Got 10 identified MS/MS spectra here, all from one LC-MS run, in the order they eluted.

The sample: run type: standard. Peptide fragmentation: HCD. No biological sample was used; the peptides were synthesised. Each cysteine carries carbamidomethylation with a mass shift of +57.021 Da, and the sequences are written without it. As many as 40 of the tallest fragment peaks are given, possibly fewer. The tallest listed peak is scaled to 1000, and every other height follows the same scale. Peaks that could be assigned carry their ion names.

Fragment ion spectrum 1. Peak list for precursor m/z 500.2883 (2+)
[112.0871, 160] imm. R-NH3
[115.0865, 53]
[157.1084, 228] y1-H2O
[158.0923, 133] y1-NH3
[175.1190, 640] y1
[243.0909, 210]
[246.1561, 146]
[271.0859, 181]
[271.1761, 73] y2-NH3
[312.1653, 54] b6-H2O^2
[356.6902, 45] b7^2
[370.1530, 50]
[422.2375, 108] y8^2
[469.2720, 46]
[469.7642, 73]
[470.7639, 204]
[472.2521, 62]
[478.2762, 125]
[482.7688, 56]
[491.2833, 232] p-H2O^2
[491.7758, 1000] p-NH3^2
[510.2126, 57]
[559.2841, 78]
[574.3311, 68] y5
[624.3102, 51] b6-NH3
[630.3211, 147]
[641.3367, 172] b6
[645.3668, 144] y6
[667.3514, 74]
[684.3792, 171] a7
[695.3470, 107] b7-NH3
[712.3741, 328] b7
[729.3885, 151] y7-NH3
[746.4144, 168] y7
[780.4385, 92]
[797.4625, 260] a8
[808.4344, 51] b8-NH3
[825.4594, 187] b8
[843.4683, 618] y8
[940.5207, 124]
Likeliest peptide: RPTASQALR
Confidence: high
Alternatives: nothing close
PTMs: none | Observed mass: 998.562 Da

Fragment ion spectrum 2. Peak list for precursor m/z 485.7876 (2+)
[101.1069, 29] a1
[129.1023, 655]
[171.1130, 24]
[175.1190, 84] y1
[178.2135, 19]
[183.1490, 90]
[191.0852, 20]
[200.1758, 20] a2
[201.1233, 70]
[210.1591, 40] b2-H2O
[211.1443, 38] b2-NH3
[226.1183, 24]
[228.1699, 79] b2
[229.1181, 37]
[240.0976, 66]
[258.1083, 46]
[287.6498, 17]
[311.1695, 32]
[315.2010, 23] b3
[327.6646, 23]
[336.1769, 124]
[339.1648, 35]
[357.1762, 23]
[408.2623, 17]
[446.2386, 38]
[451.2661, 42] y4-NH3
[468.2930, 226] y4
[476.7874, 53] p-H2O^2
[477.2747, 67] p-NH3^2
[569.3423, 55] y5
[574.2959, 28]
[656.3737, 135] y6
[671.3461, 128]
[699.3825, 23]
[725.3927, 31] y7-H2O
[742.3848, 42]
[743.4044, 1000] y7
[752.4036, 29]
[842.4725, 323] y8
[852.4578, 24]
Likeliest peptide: KVSSTPPVR
Confidence: high
Alternatives: nothing close
PTMs: none | Observed mass: 969.561 Da

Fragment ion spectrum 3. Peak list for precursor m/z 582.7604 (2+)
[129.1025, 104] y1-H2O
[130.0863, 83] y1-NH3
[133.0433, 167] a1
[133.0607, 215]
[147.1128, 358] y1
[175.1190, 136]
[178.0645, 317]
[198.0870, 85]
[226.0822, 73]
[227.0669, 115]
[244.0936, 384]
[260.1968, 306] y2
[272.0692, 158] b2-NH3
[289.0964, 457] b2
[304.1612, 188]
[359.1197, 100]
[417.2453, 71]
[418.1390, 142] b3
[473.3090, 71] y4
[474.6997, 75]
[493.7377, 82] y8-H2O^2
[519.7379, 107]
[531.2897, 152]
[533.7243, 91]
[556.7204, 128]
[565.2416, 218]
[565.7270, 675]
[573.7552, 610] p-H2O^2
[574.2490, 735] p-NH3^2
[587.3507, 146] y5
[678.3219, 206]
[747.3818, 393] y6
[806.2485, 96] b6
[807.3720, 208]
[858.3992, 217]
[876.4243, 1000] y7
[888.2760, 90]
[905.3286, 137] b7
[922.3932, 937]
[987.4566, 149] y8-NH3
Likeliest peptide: CQECNNVIK
Confidence: high
Alternatives: nothing close
PTMs: only the fixed ones | Observed mass: 1163.506 Da

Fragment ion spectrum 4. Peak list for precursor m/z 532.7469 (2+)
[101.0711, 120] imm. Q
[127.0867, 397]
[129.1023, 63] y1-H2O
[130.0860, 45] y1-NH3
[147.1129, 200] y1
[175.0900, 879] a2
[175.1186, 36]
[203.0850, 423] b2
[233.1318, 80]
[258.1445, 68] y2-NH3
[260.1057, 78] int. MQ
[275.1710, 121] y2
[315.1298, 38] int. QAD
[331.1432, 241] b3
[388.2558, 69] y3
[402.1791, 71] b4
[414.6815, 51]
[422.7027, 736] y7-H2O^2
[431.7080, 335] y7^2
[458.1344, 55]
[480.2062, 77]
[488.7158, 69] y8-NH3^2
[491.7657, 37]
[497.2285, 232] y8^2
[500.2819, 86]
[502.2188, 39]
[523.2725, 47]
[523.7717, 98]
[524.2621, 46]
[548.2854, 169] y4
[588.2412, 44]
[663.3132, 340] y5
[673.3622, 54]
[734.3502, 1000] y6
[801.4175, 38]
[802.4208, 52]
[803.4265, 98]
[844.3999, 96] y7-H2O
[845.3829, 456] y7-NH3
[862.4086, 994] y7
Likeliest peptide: AMQADCLQK
Confidence: high
Alternatives: nothing close
PTMs: only the fixed ones | Observed mass: 1063.479 Da

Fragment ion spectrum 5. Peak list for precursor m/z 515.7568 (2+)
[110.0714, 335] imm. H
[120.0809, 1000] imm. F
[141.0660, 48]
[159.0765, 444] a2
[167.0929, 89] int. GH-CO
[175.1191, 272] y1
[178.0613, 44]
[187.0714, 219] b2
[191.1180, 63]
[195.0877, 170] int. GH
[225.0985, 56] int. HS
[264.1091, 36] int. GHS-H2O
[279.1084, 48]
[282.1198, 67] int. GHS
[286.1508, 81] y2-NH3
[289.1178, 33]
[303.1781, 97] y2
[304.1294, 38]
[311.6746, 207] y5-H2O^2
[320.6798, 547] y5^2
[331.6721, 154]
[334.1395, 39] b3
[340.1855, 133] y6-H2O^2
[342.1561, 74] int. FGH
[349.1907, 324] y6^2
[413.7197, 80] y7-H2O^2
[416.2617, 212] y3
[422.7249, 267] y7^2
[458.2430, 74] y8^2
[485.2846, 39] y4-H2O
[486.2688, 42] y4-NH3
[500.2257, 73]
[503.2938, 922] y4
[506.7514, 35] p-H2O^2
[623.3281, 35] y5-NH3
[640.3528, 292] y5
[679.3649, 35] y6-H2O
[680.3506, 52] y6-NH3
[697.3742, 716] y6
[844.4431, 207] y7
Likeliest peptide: DAFGHSLQR
Confidence: high
Alternatives: nothing close
PTMs: none | Observed mass: 1029.499 Da

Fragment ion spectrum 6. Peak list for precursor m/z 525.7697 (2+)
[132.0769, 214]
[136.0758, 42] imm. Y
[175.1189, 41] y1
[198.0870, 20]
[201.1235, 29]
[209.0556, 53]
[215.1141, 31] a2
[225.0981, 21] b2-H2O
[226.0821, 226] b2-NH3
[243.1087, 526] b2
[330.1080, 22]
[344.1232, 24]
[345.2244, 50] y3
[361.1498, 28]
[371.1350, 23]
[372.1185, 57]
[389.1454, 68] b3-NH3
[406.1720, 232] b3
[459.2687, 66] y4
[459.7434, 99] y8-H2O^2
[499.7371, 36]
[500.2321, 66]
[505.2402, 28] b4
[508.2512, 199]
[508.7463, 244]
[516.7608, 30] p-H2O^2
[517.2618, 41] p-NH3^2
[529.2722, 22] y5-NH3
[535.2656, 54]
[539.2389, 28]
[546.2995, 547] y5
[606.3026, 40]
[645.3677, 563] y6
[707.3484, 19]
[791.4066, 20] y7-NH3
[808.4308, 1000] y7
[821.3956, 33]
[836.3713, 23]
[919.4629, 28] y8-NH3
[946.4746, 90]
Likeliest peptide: NQYVSNGLR
Confidence: high
Alternatives: nothing close
PTMs: none | Observed mass: 1049.525 Da
Another precursor seems to contribute: EVNTASLCR (2+), giving y4 535.2656, y5 606.3026, y6 707.3484, y7 821.3956

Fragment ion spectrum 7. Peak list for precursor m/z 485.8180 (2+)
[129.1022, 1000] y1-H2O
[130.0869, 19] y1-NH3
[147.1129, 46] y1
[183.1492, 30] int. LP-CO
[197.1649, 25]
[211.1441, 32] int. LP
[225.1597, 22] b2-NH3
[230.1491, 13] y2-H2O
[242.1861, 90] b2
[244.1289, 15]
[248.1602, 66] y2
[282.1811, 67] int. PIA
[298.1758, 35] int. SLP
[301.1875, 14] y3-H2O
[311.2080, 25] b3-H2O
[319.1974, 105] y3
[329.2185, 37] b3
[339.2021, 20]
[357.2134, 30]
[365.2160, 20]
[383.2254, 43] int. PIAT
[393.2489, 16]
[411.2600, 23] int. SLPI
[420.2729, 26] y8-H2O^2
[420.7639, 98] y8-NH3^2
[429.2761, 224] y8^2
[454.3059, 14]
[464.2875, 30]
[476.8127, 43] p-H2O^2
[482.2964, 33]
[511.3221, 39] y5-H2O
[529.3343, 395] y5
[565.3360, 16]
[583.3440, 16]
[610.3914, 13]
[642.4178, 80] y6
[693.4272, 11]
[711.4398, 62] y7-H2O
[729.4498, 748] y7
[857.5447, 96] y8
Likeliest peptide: IKSLPIATK
Confidence: high
Alternatives: nothing close
PTMs: none | Observed mass: 969.621 Da

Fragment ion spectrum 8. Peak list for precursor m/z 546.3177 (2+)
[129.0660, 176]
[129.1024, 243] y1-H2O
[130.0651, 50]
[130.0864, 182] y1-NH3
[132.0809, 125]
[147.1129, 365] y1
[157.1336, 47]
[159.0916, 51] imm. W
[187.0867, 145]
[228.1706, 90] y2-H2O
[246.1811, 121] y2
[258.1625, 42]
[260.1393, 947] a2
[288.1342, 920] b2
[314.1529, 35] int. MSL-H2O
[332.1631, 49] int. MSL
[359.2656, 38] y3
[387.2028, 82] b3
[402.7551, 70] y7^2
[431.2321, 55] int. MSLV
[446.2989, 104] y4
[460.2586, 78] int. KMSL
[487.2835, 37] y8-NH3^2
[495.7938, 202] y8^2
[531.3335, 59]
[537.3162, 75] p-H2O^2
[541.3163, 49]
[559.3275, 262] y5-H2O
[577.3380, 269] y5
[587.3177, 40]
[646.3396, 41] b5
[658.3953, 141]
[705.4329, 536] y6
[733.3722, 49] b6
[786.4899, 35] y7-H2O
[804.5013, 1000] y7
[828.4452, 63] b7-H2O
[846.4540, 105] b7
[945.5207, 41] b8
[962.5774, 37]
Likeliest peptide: TWVKMSLVK
Confidence: high
Alternatives: nothing close
PTMs: none | Observed mass: 1090.621 Da

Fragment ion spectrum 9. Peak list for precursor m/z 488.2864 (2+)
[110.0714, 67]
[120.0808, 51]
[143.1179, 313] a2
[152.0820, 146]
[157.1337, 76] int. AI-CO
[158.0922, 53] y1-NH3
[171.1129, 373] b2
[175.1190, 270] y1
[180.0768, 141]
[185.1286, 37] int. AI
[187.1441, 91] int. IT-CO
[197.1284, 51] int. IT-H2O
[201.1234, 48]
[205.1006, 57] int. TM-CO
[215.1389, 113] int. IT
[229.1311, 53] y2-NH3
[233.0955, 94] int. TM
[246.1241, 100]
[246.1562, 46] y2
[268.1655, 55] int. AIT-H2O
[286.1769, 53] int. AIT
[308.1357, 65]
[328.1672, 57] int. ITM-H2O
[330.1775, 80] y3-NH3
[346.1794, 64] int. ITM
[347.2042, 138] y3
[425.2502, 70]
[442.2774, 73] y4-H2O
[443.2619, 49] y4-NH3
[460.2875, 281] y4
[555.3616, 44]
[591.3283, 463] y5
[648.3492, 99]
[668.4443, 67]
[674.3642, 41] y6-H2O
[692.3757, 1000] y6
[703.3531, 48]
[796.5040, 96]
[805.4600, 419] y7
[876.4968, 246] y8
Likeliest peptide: VAITMLTAR
Confidence: high
Alternatives: nothing close
PTMs: none | Observed mass: 974.558 Da

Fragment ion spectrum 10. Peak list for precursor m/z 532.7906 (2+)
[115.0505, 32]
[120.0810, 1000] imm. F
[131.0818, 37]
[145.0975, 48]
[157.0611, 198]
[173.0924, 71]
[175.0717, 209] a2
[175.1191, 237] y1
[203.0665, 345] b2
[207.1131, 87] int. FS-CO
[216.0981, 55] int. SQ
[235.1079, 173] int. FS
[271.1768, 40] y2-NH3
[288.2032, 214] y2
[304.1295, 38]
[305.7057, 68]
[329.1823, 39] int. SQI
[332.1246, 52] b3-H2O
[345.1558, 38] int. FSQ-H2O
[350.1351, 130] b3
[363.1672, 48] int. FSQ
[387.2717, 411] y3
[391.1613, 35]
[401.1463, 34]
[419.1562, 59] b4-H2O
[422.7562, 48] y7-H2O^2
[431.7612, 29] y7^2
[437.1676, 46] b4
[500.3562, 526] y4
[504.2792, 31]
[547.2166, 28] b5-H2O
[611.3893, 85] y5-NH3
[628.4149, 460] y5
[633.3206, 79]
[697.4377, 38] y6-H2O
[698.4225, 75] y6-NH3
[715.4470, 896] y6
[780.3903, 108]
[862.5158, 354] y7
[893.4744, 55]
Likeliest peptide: SDFSQIVLR
Confidence: high
Alternatives: nothing close
PTMs: none | Observed mass: 1063.567 Da